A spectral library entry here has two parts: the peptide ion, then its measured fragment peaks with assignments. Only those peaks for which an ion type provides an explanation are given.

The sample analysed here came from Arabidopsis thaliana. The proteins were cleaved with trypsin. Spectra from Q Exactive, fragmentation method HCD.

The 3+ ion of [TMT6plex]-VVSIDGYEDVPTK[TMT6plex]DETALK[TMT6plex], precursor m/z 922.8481
136.075 / 0.162 imm Y
230.169 / 1.000 tag ion
301.244 / 0.151 a1
329.237 / 0.480 b1
376.274 / 0.391 y1
428.307 / 0.295 b2
515.338 / 0.270 b3
560.405 / 0.072 y3
628.420 / 0.103 b4
661.449 / 0.137 y4
730.944 / 0.457 y9^2
743.449 / 0.378 b5
772.461 / 0.113 y5-H2O
780.473 / 0.400 y10^2
790.477 / 0.105 y5
800.466 / 0.169 b6
837.985 / 0.079 y11^2
905.502 / 0.159 y6
1012.551 / 0.295 y14^2
1170.132 / 0.122 y17^2
1207.605 / 0.420 b9
1219.663 / 0.108 y18^2
1460.888 / 0.227 y9
1461.870 / 0.104 y9 M+1
Certainty: secure, 99%

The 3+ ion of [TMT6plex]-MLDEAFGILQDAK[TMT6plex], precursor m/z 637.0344
120.082 / 1.000 imm F
143.120 / 0.080 int GI-CO
171.116 / 0.074 int GI
230.173 / 0.520 tag ion
242.153 / 0.051 int LQ
336.703 / 0.078 y4-H2O^2
361.216 / 0.100 b1
376.279 / 0.504 y1
447.318 / 0.639 y2
562.345 / 0.556 y3
589.329 / 0.329 b3
672.398 / 0.079 y4-H2O
673.382 / 0.250 y4-NH3
690.405 / 0.429 y4
718.372 / 0.430 b4
761.419 / 0.107 a5
789.409 / 0.638 b5
803.491 / 0.155 y5
908.491 / 0.065 a6
936.479 / 0.210 b6
993.504 / 0.722 b7
1106.597 / 0.103 b8
1107.586 / 0.061 b8 M+1
Certainty: secure, 99%